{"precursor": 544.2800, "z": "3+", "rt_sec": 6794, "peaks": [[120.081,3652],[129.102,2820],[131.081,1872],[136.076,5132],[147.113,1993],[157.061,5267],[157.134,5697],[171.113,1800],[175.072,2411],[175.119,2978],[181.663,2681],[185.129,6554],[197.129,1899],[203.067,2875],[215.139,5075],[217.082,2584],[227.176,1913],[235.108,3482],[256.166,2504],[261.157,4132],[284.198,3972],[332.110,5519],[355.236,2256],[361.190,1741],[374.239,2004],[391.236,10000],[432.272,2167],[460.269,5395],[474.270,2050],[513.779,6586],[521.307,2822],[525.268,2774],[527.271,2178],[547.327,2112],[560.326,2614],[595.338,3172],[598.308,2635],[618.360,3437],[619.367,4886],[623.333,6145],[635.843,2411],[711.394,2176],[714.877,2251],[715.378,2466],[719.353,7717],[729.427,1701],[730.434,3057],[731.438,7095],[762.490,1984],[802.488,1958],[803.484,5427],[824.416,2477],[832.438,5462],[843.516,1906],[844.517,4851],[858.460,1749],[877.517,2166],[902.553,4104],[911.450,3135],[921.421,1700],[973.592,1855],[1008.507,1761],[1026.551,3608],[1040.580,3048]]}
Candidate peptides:
1. RGFVYPSGEIYGGTK (prob. 0.90)
Modified residues: none | Share of listed intensity explained: 19% | Organism: Mycobacterium tuberculosis | Neutral mass: 1629.818 Da
Fragment assignments: 147.113 y1; 525.268 y5; 824.416 y8; 911.450 y9; 1008.507 y10; 460.269 b4; 623.333 b5; 129.102 y1-H2O; 432.272 a4; 595.338 a5; 120.081 immonium F; 136.076 immonium Y
Looks chimeric with: IAVAIAGVPFK (2+, m/z 543.34): 185.129 b2; 284.198 b3; 355.236 b4; 391.236 y3; 547.327 y5; 618.360 y6; 802.488 y8

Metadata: The sample under study is from Mycobacterium tuberculosis H37Rv. Digestion of the proteins employed trypsin. MS used: Orbitrap Eclipse.